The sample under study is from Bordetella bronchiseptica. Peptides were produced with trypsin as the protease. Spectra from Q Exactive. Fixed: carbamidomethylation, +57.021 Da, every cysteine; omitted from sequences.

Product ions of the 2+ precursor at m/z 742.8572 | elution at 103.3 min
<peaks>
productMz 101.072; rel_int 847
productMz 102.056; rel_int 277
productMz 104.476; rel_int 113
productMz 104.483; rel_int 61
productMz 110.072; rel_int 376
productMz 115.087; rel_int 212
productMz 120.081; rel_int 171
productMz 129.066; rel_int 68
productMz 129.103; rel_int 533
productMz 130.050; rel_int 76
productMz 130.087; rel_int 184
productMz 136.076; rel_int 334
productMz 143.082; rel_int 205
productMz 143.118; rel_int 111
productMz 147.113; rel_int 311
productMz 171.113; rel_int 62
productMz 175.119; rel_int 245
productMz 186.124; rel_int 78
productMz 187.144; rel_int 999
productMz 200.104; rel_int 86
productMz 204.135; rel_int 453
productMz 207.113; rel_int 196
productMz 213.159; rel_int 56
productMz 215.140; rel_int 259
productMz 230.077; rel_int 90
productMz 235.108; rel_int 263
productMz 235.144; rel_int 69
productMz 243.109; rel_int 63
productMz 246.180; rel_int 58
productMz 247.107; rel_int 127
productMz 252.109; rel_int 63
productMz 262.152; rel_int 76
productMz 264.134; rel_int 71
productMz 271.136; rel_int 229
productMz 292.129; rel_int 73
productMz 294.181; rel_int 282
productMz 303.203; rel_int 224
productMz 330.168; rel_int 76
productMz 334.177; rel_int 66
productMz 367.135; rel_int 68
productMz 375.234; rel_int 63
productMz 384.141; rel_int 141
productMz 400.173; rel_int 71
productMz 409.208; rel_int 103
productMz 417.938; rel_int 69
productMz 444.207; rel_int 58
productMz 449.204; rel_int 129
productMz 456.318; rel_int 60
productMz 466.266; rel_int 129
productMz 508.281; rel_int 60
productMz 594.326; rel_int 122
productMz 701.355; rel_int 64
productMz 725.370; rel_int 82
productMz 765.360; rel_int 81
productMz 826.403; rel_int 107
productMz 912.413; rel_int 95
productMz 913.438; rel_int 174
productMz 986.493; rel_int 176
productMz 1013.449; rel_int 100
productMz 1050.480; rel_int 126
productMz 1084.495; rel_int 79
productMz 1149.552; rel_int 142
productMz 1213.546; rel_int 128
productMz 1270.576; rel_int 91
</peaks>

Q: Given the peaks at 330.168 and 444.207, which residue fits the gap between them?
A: With a residue mass of 114.043, asparagine (N) matches the gap of 114.039.

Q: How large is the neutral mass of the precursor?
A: The value is 1483.700 Da, the product of (m/z − 1.00728) and 2.

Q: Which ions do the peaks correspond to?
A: 101.072: immonium Q, 129.103: y1-H2O, 130.087: y1-NH3, 136.076: immonium Y, 147.113: y1, 186.124: y2-H2O, 187.144: a2, 204.135: y2, 215.140: b2, 292.129: internal GAY, 303.203: y3, 330.168: b3, 334.177: internal AYV, 444.207: b4, 466.266: y4, 594.326: y6, 725.370: y7, 913.438: y9, 1270.576: y12

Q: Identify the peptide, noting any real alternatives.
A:
1. TLDNQSTMGAYVGK: 0.99